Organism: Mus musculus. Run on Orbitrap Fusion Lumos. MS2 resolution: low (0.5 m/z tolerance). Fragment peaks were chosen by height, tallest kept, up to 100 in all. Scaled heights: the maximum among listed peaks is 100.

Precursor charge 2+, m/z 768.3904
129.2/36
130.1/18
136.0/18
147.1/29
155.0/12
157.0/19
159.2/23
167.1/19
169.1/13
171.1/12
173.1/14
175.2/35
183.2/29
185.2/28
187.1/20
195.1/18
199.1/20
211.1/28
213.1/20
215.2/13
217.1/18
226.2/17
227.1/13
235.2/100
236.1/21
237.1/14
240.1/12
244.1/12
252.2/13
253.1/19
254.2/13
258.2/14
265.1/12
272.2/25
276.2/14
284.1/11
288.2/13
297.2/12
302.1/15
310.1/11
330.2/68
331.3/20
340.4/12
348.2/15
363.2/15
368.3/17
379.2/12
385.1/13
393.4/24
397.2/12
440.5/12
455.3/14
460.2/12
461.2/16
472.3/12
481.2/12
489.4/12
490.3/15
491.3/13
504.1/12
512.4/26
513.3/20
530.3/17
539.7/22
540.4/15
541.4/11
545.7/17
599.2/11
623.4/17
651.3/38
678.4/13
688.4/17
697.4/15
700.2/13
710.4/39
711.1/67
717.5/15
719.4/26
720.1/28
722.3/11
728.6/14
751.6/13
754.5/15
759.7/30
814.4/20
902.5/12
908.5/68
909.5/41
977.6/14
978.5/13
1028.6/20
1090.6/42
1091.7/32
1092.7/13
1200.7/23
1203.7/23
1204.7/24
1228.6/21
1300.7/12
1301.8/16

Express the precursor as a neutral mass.
The neutral mass is 1534.766 Da, from (m/z − 1.00728) × 2.

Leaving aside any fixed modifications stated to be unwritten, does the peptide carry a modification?
Reportable modification: yes; phosphorylation on S5.

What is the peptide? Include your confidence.
HPLLS(+79.97)PGGPQSPLR [very high]

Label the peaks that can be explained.
y1-H2O 157.0
y1 175.2
b2-H2O 217.1
b2 235.2
y2 288.2
b3-H2O 330.2
b3 348.2
y3-NH3 368.3
y3 385.1
b4 461.2
y4 472.3
b5-H3PO4 530.3
y12(2+) or y13-H3PO4(2+) 651.3
y6 697.4
y7 754.5
prec-H2O(2+) 759.7
y9 908.5
y9 iso1 909.5
y10-H3PO4 977.6
y11-H3PO4 1090.6
y11-H3PO4 iso1 1091.7
y12-H3PO4 1203.7
y13-H3PO4 1300.7
y12 1301.8

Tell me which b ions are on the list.
b2, b3 and b4.

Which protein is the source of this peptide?
Calmodulin-regulated spectrin-associated protein 3 (Camsap3, Q80VC9), residues 358 to 371.

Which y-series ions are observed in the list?
y1, y2, y3, y4, y6, y7, y9 and y12.